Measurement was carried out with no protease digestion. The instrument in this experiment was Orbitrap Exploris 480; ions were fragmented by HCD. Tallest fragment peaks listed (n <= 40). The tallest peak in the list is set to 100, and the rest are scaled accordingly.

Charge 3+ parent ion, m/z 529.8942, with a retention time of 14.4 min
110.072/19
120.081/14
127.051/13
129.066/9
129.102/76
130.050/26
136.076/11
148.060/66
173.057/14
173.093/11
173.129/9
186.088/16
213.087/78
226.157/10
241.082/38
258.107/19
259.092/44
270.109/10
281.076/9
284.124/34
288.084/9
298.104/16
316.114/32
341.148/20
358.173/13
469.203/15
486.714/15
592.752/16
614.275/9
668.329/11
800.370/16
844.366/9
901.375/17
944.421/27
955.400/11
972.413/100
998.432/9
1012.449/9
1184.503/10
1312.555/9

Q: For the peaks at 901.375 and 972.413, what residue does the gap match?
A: The gap equals 71.038 and corresponds to alanine (A), which has a residue mass of 71.037.

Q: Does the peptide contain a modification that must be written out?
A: Nope.

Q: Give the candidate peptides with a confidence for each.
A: GDDQSRQGGAPDAGQE
Est. probability: 99%

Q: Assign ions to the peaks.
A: y1 at 148.060 | b2 at 173.057 | b3 at 288.084 | b8 at 844.366 | b9 at 901.375 | b10 at 972.413 | b10++ at 486.714 | b12 at 1184.503 | b12++ at 592.752 | b14 at 1312.555 | y1-H2O at 130.050 | y2-H2O at 258.107 | y2-NH3 at 259.092 | y3-NH3 at 316.114 | b10-NH3 at 955.400 | a10 at 944.421 | internal GA at 129.066 | internal QG at 186.088 | internal PD at 213.087 | internal APD at 284.124 | internal GAPD at 341.148 | internal PDAGQ at 469.203